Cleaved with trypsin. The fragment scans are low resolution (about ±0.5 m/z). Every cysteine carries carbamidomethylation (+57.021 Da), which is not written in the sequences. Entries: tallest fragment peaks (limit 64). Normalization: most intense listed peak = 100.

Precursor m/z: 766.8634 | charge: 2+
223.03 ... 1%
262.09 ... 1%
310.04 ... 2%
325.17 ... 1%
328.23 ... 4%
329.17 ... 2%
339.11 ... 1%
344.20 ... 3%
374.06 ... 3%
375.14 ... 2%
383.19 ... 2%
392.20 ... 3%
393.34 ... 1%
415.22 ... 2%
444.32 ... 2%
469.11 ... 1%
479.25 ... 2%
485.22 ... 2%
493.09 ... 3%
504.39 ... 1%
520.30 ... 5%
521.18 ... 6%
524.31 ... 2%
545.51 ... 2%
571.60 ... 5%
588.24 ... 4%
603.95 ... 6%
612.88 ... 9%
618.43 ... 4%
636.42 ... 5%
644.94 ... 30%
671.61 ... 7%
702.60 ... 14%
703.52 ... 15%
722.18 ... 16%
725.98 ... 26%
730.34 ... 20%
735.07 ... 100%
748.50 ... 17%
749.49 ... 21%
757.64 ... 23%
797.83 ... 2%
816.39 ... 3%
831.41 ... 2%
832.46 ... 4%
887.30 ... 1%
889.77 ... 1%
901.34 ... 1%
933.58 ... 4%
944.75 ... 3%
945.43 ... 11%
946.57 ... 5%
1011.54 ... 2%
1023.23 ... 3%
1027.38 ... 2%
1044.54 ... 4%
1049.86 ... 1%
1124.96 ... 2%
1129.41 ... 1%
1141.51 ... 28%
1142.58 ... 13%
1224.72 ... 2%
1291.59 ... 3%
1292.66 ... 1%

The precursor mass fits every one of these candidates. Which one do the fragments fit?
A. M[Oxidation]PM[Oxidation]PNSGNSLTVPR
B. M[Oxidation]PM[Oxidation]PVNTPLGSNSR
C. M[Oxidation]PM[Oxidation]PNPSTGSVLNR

M[Oxidation]PM[Oxidation]PVNTPLGSNSR, choice B. Matched b and y ions stand at 6 for A, 12 for B and 8 for C.

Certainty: very high, 99%
Assigned peaks: 374.06: b3-H2O, 392.20: b3, 520.30: y5, 588.24: b5, 644.94: y12^2, 730.34: y7, 757.64: precursor-H2O^2, 831.41: y8, 945.43: y9, 946.57: y9+i, 1044.54: y10, 1141.51: y11, 1142.58: y11+i